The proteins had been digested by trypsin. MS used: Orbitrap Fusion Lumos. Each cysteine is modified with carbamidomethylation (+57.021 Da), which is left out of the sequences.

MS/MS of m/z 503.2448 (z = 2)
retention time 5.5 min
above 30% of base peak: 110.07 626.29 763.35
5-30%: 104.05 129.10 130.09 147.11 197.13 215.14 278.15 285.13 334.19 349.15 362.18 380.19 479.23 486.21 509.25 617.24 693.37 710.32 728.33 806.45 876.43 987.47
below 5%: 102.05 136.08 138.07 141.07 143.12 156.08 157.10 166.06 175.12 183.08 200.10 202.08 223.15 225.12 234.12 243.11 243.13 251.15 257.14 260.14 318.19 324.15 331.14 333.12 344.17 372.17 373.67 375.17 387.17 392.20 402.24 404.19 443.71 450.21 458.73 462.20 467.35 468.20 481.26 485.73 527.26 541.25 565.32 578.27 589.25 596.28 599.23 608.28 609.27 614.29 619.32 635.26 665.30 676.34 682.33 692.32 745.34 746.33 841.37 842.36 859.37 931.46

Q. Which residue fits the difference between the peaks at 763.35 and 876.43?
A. Gap 113.08: leucine or isoleucine (L/I), residue mass 113.08.

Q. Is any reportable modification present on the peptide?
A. No modifications to list.

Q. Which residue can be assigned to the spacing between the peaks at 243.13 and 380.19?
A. Spacing 137.06 -> histidine (H), residue mass 137.06.

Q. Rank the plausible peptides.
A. ELHFSNMK
Assignment confidence: confident
Alternatives: nothing close

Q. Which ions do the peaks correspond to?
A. 102.05 a1, 104.05 imm(M), 110.07 imm(H), 129.10 y1-H2O, 130.09 y1-NH3, 147.11 y1, 202.08 internal-SN, 215.14 a2, 223.15 internal-LH-CO, 225.12 b2-H2O, 243.13 b2, 251.15 internal-LH, 257.14 internal-HF-CO, 260.14 y2-H2O, 278.15 y2, 285.13 internal-HF, 331.14 internal-FSN-H2O, 333.12 internal-SNM, 349.15 internal-FSN, 362.18 b3-H2O, 373.67 y6-NH3²⁺, 375.17 y3-NH3, 380.19 b3, 392.20 y3, 462.20 y4-NH3, 479.23 y4, 486.21 internal-HFSN, 509.25 b4-H2O, 527.26 b4, 596.28 b5-H2O, 608.28 y5-H2O, 614.29 b5, 626.29 y5, 710.32 b6-H2O, 728.33 b6, 745.34 y6-H2O, 746.33 y6-NH3, 763.35 y6, 841.37 b7-H2O, 859.37 b7, 876.43 y7

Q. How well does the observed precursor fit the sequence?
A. From the calculated m/z, 503.2448, an error of +0.1 ppm follows.

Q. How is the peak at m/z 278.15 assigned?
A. The peak at m/z 278.15 is the ion y2, which here means the last 2 residues (MK), charge 1+.